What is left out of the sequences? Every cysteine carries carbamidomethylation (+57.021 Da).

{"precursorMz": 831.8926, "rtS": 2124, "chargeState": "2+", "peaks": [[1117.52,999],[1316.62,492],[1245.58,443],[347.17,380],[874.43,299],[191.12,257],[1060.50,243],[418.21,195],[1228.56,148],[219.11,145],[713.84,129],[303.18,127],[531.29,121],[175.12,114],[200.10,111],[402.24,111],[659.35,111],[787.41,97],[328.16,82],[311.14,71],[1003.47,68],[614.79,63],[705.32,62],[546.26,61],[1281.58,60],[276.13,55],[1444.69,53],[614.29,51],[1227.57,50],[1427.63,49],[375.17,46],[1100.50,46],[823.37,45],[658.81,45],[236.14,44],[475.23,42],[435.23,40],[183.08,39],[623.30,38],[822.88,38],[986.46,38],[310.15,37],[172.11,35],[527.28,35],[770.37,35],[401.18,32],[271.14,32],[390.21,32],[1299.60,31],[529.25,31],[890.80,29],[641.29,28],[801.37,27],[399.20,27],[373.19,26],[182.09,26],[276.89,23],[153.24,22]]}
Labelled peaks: {"175.12": "y1", "303.18": "y2", "402.24": "y3", "531.29": "y4", "659.35": "y5", "787.41": "y6", "874.43": "y7", "1003.47": "y8", "1060.50": "y9", "1117.52": "y10", "1245.58": "y11", "623.30": "y11²⁺", "1316.62": "y12", "658.81": "y12²⁺", "219.11": "b2", "347.17": "b3", "418.21": "b4", "546.26": "b5", "770.37": "y6-NH3", "986.46": "y8-NH3", "1100.50": "y10-NH3", "1227.57": "y11-H2O", "614.29": "y11-H2O²⁺", "713.84": "y13-H2O²⁺", "401.18": "b4-NH3", "191.12": "a2", "390.21": "a4", "822.88": "parent-H2O²⁺", "172.11": "QA-CO internal", "200.10": "QA internal", "276.13": "FQ internal", "328.16": "QAQ internal", "614.79": "y11-H2O²⁺ M+1"}
Proposed sequence: AFQAQGGESQQEVQR
Probability correct: 99%
Next best: none close
Modified residues: none
Precursor error: -3.1 ppm
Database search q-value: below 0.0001
Residues whose order the peaks leave open: A1-F2

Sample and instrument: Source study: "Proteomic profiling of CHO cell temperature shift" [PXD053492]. Organism: Cricetulus griseus. Sample details: strain: CHO-K1 (monoclonal antibody producing); material: cells; medium: SFM-II; treatment: 37 °C (no shift). Proteolysis was carried out with trypsin. Recorded with HCD fragmentation (instrument: Orbitrap Eclipse).